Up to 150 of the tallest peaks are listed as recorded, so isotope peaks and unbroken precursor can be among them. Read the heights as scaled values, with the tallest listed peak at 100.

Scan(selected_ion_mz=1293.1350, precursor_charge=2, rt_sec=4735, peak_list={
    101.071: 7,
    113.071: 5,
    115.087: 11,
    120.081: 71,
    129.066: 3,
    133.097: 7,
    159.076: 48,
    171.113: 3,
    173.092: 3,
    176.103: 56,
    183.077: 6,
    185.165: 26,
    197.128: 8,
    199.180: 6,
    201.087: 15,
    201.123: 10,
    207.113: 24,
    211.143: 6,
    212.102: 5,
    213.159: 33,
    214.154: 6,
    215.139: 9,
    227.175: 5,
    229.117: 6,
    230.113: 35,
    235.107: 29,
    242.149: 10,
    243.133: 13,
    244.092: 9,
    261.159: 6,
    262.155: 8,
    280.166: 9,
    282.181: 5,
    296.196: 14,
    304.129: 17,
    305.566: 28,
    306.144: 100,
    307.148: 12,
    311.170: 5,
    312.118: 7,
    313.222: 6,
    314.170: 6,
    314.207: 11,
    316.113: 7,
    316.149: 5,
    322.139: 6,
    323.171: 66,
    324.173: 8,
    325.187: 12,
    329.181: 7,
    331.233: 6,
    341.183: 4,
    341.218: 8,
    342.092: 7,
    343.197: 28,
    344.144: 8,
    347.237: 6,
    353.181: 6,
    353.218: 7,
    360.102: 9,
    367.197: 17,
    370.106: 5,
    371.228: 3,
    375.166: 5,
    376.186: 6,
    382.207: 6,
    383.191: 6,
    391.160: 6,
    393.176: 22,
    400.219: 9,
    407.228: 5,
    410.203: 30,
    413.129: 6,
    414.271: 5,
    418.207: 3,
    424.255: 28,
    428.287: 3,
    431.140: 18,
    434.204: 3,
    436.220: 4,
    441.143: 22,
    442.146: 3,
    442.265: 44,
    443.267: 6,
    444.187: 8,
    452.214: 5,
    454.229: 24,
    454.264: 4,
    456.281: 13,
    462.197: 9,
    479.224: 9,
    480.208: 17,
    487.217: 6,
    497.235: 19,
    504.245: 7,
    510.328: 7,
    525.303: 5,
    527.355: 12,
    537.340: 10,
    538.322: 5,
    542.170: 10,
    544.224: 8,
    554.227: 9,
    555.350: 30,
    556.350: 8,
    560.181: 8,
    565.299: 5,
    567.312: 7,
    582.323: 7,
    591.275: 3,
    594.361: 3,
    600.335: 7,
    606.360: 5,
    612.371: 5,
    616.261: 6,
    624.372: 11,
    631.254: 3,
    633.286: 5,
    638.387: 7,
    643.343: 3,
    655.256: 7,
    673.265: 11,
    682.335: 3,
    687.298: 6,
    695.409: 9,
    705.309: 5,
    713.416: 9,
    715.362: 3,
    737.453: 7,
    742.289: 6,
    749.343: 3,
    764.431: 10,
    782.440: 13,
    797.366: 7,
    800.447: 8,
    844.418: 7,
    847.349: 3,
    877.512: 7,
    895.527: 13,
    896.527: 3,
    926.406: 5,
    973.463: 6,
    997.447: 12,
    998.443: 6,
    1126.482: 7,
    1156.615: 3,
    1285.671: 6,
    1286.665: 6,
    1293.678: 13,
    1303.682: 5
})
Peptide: VLTQIGTSIQDFLEAEDDLSSFR[Deamidated]
Assignment confidence: 40%
Measured neutral mass: 2584.255 Da
Fragment assignments: 101.071 immonium Q, 120.081 immonium F, 159.076 y(1)-NH3, 171.113 int(IG), 173.092 int(EA-CO), 176.103 y(1), 183.077 int(EA-H2O), 185.165 a(2), 197.128 int(LT-H2O), 201.087 int(EA), 201.123 int(SI), 207.113 int(SF-CO), 212.102 int(TQ-H2O), 213.159 b(2), 214.154 int(QI-CO), 215.139 int(LT), 229.117 int(DL), 230.113 int(TQ), 235.107 int(SF), 242.149 int(QI), 243.133 int(LE), 244.092 int(QD), 261.159 int(FL), 296.196 b(3)-H2O, 304.129 int(SSF-H2O), 306.144 y(2)-NH3, 307.148 y(2)-NH3 isotope, 311.170 int(SIQ-H2O), 314.170 int(LEA), 314.207 b(3), 316.113 int(AED), 316.149 int(DLS), 322.139 int(SSF), 323.171 y(2), 324.173 y(2) isotope, 325.187 int(LTQ-H2O), 329.181 int(SIQ), 342.092 int(EDD-H2O), 343.197 int(LTQ), 344.144 int(DDL), 360.102 int(EDD), 376.186 int(DFL), 391.160 int(QDF), 393.176 y(3)-NH3, 400.219 int(TQIG), 410.203 y(3), 414.271 a(4), 424.255 b(4)-H2O, 431.140 int(AEDD), 442.265 b(4), 443.267 b(4) isotope, 456.281 int(LTQI), 479.224 y(4)-H2O, 480.208 y(4)-NH3, 497.235 y(4), 504.245 int(IQDF), 527.355 a(5), 537.340 b(5)-H2O, 538.322 b(5)-NH3, 555.350 b(5), 556.350 b(5) isotope, 594.361 b(6)-H2O, 612.371 b(6), 695.409 b(7)-H2O, 713.416 b(7), 782.440 b(8)-H2O, 800.447 b(8), 895.527 b(9)-H2O, 896.527 b(9)-H2O isotope, 1156.615 b(11), 1285.671 b(12)-H2O, 1286.665 b(12)-NH3, 1303.682 b(12)

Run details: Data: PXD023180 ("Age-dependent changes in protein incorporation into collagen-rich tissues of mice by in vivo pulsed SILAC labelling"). The sample derives from Mus musculus. Male mice were fed a heavy-lysine SILAC diet for 3-week pulses at different ages (weaning to 7 weeks, with or without a 3-week light chase; 12–15 weeks; 42–45 weeks). The study measured new protein incorporation into cartilage, bone, skin and plasma to follow proteome turnover during skeletal growth and ageing. Sample conditions: treatment: pulsed SILAC heavy lysine diet. Digestion of the proteins employed trypsin. Fragmentation: HCD.